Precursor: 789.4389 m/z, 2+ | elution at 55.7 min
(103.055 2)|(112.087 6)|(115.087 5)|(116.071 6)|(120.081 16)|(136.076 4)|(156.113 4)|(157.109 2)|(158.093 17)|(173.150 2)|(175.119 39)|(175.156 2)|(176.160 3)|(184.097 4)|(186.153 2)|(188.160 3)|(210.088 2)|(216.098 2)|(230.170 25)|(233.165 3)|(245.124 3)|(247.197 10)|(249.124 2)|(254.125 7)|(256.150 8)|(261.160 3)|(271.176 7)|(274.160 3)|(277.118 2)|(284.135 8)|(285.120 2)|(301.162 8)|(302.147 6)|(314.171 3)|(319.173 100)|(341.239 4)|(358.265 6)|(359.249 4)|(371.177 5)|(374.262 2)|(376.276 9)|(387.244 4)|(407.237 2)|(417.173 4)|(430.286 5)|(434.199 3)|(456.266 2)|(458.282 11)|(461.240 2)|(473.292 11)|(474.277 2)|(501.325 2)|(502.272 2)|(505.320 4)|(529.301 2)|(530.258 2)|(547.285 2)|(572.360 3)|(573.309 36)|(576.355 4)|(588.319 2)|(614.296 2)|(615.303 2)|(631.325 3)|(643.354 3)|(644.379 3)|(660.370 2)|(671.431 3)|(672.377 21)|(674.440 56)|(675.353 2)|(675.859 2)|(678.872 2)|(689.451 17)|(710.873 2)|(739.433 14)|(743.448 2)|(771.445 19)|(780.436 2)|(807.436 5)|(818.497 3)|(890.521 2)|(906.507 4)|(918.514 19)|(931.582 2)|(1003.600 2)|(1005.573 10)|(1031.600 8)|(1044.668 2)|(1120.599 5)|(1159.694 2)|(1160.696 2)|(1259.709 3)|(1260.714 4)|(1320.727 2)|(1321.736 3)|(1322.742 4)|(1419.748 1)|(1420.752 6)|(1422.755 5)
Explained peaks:
- y1, 175.119
- y3, 319.173
- y4, 434.199
- y5, 547.285
- y6, 660.370
- y7, 807.436
- y8, 906.507
- y9, 1005.573
- y10, 1120.599
- b1, 458.282
- b2, 573.309
- b3, 672.377
- b4, 771.445
- b5, 918.514
- b6, 1031.600
- b8, 1259.709
- y1-H2O, 157.109
- y1-NH3, 158.093
- y2-NH3, 245.124
- y3-H2O, 301.162
- y3-NH3, 302.147
- y4-NH3, 417.173
- y5-NH3, 530.258
- a1, 430.286
- a3, 644.379
- a4, 743.448
- a5, 890.521
- a6, 1003.600
- precursor-H2O++, 780.436
- int FL-CO, 233.165
- int FL, 261.160
- int DVV, 314.171
- int DVVF, 461.240
- imm. R-NH3, 112.087
- imm. F, 120.081
- whole tag, 230.170
- b8 isotope, 1260.714
What it could be: {"[TMT6plex]-K[Succinyl]DVVFLIDGSR": "90%"}
Modified residues: a TMT 6/10/11-plex tag on the N-terminus and succinylation on K1; Elemental formula: C68[13C]4H117N16[15N]O22; Mass error: -2.0 ppm; Bond coverage: 9 of 10; Taxon: Mus musculus; Precursor neutral mass: 1576.863 Da; Order taken from the database: G9-S10

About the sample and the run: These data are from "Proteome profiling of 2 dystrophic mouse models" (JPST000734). Derived from Mus musculus. Experimental condition: strain: C57BL/6 background; material: tibialis anterior muscle; health: mixed: healthy and Duchenne muscular dystrophy models; multiplexed genotypes: wild type, mdx, mdx52 (3 mice each); fraction: IEF fraction 11. Proteins were subjected to digestion with trypsin. For these measurements the instrument was Q Exactive and fragmentation was done by HCD.